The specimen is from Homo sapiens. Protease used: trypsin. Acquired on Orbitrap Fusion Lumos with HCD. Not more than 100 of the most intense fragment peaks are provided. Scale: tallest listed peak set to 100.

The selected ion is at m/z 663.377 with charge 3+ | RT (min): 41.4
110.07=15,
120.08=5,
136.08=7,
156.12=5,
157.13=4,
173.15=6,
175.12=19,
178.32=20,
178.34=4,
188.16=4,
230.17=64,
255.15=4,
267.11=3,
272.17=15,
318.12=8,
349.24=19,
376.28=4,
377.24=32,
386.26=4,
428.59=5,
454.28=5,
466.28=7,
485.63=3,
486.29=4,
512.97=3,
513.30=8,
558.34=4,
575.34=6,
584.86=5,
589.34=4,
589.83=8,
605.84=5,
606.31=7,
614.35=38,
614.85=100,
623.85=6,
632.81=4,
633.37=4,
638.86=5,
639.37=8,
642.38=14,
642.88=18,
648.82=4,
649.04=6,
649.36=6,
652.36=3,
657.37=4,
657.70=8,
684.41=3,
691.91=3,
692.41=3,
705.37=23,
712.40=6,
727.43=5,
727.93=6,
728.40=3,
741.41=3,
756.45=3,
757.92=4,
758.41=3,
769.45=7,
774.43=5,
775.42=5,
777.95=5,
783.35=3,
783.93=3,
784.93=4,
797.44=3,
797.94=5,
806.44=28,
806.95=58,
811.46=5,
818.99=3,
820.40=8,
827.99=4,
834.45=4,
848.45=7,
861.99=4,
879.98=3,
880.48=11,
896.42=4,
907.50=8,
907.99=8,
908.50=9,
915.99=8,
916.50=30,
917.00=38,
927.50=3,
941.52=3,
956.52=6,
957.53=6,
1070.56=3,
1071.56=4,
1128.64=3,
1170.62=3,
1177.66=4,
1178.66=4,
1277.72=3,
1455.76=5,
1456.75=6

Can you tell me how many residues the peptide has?
A total of 13 residues.

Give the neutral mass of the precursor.
In daltons, 1987.109, from (m/z − 1.00728) × 3.

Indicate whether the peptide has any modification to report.
Affirmative: a TMT 6/10/11-plex tag on the N-terminus, a TMT 6/10/11-plex tag on K6 and carbamidomethylation on C12.

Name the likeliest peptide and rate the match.
- (tmt)-FPTHVK(tmt)DVATVC(cam)R, firm, 99%

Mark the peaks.
110.07 = immonium H, 120.08 = immonium F, 175.12 = y1, 230.17 = cleaved tag, 318.12 = y2-17, 349.24 = a1, 377.24 = b1, 575.34 = b3, 584.86 = b6(2+), 589.34 = y8(2+), 606.31 = y5, 633.37 = b7-18(2+), 638.86 = y9(2+), 642.38 = b7(2+), 642.88 = b7(2+)+i, 657.37 = prec-18(3+), 657.70 = prec-17(3+), 691.91 = b8(2+), 692.41 = b8(2+)+i, 705.37 = y6, 712.40 = b4, 727.43 = b9(2+), 727.93 = b9(2+)+i, 757.92 = y11(2+), 769.45 = b10-17(2+), 777.95 = b10(2+), 797.44 = y12-18(2+), 797.94 = y12-17(2+), 806.44 = y12(2+), 811.46 = b5, 818.99 = b11-17(2+), 820.40 = y7, 907.50 = b12(2+), 1177.66 = y8, 1178.66 = y8+i